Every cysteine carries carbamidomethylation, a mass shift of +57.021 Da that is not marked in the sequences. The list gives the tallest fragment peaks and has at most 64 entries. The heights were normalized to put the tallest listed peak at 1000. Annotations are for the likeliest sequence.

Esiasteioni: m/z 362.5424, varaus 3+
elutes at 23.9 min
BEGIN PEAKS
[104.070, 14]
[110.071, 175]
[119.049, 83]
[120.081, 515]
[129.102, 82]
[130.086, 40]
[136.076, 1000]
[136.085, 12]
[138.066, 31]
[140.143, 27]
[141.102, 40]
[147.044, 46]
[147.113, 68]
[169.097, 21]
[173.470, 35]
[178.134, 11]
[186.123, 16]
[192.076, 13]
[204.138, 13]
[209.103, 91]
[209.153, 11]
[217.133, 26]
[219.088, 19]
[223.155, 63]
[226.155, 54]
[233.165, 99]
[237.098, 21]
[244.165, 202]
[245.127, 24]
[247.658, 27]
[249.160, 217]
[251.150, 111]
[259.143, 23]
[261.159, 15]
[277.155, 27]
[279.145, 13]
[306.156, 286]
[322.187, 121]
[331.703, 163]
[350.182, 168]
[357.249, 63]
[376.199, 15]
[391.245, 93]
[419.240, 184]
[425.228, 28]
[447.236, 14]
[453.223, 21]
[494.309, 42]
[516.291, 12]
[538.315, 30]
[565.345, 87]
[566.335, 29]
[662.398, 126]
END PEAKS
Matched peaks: 147.113 = y1 +K; 244.165 = y2 +P; 357.249 = y3 +L; 494.309 = y4 +H; 247.658 = y4²⁺; 565.345 = y5 +A; 662.398 = y6 +P; 331.703 = y6²⁺; 277.155 = b2 +YI; 129.102 = y1-H2O; 130.086 = y1-NH3; 226.155 = y2-H2O; 259.143 = b2-H2O; 249.160 = a2; 141.102 = int(PA-CO); 169.097 = int(PA); 209.103 = int(AH); 217.133 = int(FP-CO); 223.155 = int(HL-CO); 233.165 = int(IF-CO); 245.127 = int(FP); 251.150 = int(HL); 261.159 = int(IF); 306.156 = int(PAH); 322.187 = int(AHL); 419.240 = int(PAHL); 453.223 = int(FPAH); 516.291 = int(PAHLP); 110.071 = immonium H; 120.081 = immonium F; 136.076 = immonium Y
Top candidate: YIFPAHLPK, 99%
Mods: none
Chemical formula: C55H80N12O11
Monoisotopic mass: 1084.6070 Da
Precursor error: -1.5 ppm
Bond coverage: 7 of 8
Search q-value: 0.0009
Observed mass: 1084.605 Da

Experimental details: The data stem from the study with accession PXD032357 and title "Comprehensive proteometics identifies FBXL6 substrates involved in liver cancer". The sample comes from Mus musculus. Experimental condition: material: liver tissue; health: normal tissue. Enzyme used for proteolysis: trypsin. Fragmentation was carried out by HCD, with Orbitrap Fusion as the instrument.